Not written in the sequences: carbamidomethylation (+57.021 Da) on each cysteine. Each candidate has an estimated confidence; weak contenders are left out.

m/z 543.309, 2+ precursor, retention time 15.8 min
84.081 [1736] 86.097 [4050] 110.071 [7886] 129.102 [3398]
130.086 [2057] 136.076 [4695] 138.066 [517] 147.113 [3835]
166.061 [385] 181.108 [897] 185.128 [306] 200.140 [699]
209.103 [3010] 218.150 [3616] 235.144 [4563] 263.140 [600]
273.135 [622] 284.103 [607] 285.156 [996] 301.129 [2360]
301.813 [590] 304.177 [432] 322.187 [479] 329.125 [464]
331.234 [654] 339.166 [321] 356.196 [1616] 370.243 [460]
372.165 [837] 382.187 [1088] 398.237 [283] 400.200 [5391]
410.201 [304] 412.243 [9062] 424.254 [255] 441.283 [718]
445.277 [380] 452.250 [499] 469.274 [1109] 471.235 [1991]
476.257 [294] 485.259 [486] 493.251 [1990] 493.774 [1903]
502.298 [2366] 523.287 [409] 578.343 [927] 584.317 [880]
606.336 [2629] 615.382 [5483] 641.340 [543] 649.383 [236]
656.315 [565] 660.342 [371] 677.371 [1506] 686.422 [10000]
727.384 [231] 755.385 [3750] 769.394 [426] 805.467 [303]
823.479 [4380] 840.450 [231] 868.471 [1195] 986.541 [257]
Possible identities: {"VYHALGNIAK": 0.99}
Chemical formula: C50H80N14O13 | Explained intensity: 86% | Bonds covered: 9 of 9 | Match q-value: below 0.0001 | Protein match: PCI domain-containing protein (SMACR_02340, A0A8S8ZYV4) | Organism: Sordaria macrospora
Peak identities:
84.081 [1736](imm(K-NH3)) 86.097 [4050](imm(L/I)) 110.071 [7886](imm(H)) 129.102 [3398](y1-H2O)
130.086 [2057](y1-NH3) 136.076 [4695](imm(Y)) 138.066 [517](?) 147.113 [3835](y1)
166.061 [385](?) 181.108 [897](int. HA-CO) 185.128 [306](int. AL) 200.140 [699](y2-H2O)
209.103 [3010](int. HA) 218.150 [3616](y2) 235.144 [4563](a2) 263.140 [600](b2)
273.135 [622](int. YH-CO) 284.103 [607](?) 285.156 [996](int. LGN) 301.129 [2360](int. YH)
301.813 [590](?) 304.177 [432](?) 322.187 [479](int. HAL) 329.125 [464](?)
331.234 [654](y3) 339.166 [321](?) 356.196 [1616](int. ALGN) 370.243 [460](?)
372.165 [837](int. YHA) 382.187 [1088](b3-H2O) 398.237 [283](int. LGNI) 400.200 [5391](b3)
410.201 [304](?) 412.243 [9062](y8++) 424.254 [255](?) 441.283 [718](?)
445.277 [380](y4) 452.250 [499](?) 469.274 [1109](?) 471.235 [1991](b4)
476.257 [294](?) 485.259 [486](y9-NH3++) 493.251 [1990](?) 493.774 [1903](y9++)
502.298 [2366](y5) 523.287 [409](?) 578.343 [927](?) 584.317 [880](b5)
606.336 [2629](?) 615.382 [5483](y6) 641.340 [543](b6) 649.383 [236](?)
656.315 [565](?) 660.342 [371](?) 677.371 [1506](?) 686.422 [10000](y7)
727.384 [231](a7) 755.385 [3750](b7) 769.394 [426](?) 805.467 [303](?)
823.479 [4380](y8) 840.450 [231](?) 868.471 [1195](b8) 986.541 [257](y9)

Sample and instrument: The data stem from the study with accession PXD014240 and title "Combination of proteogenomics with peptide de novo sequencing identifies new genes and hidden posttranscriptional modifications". Origin (species): Sordaria macrospora. The sample: strain: R19027 (wild type); genotype: wild type; genome: PRJNA391581; material: mycelium; time: 7 days; medium: BMM liquid medium; method: trypsin digestion, pH 8. Proteolysis was carried out with trypsin.